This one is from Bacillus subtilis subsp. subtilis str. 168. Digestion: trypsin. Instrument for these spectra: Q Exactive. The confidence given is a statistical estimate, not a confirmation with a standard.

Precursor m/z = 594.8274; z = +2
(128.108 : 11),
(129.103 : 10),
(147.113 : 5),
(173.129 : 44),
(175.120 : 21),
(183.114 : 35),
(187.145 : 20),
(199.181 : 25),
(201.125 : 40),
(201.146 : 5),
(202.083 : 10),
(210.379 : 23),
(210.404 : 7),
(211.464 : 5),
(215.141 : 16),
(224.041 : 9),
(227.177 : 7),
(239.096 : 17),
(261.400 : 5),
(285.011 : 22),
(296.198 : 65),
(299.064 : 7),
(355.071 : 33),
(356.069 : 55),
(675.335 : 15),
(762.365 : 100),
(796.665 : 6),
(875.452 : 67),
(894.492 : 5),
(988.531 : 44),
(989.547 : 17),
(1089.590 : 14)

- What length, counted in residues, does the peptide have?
  Peptide length = 10 residues.

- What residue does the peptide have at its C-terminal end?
  Arginine, R.

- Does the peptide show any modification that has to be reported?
  No modification to report.

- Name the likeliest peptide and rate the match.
  VTLLSEEIER, confident

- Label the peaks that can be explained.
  {"y1": 175.120, "y5": 675.335, "y6": 762.365, "y7": 875.452, "y8": 988.531, "y9": 1089.590, "b2": 201.125, "b2-H2O": 183.114, "b3-H2O": 296.198, "a2": 173.129, "internal TL-CO": 187.145, "internal LL-CO": 199.181, "internal TL": 215.141, "internal LL": 227.177}

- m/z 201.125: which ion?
  m/z 201.125 corresponds to b2, i.e. the first 2 residues (VT), charge 1+.